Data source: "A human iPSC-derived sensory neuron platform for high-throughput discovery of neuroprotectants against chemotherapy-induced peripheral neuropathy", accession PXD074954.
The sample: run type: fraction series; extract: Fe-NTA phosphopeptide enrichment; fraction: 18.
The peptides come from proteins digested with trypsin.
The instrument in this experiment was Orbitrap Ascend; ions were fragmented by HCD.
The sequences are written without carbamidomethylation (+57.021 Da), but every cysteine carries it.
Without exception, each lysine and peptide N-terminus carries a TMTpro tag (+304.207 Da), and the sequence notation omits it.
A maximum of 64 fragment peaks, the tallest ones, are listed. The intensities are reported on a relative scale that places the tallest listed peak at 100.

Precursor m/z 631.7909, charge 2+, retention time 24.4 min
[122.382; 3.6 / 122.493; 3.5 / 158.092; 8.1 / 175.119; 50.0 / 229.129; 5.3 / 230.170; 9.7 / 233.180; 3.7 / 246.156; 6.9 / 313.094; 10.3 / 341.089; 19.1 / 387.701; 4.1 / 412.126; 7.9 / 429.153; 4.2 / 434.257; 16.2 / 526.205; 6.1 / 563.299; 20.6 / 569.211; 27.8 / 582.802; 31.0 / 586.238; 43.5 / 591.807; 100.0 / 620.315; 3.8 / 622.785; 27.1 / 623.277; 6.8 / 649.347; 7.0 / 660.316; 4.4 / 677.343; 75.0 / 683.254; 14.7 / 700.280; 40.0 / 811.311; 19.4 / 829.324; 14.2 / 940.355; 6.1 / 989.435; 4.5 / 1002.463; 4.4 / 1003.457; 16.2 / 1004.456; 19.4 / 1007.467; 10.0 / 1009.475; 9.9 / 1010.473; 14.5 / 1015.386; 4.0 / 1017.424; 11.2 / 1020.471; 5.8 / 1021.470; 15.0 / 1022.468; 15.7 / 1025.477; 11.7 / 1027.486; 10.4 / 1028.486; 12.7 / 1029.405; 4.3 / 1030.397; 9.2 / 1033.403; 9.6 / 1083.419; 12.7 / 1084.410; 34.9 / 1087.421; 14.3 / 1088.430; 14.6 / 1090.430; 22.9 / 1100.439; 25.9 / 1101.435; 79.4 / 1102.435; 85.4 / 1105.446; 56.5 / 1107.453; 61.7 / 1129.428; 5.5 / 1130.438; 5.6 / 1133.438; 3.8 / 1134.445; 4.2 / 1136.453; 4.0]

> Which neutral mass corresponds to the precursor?
1261.567 Da, from (m/z − 1.00728) × 2.

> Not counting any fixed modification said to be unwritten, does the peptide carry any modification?
The answer is yes: phosphorylation on Y5.

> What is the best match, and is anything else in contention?
EENPY[+79.9663]AR - very strong, 99%

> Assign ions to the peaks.
175.119 (y1 +R) | 246.156 (y2 +A) | 586.238 (y4 +PY[+79.9663]) | 700.280 (y5 +N) | 829.324 (y6 +E) | 434.257 (b1 +E) | 563.299 (b2 +E) | 677.343 (b3 +N) | 1017.424 (b5 +PY[+79.9663]) | 158.092 (y1-NH3) | 229.129 (y2-NH3) | 569.211 (y4-NH3) | 683.254 (y5-NH3) | 811.311 (y6-H2O) | 660.316 (b3-NH3) | 649.347 (a3) | 989.435 (a5) | 582.802 (parent-H3PO4^2+) | 622.785 (parent-H2O^2+) | 623.277 (parent-NH3^2+) | 412.126 (internal PY[+79.9663]A)

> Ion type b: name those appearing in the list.
b1, b2, b3 and b5.

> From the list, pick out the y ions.
y1, y2, y4, y5 and y6.

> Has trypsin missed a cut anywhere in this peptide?
No.

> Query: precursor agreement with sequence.
Calc. m/z 631.7905, error +0.6 ppm.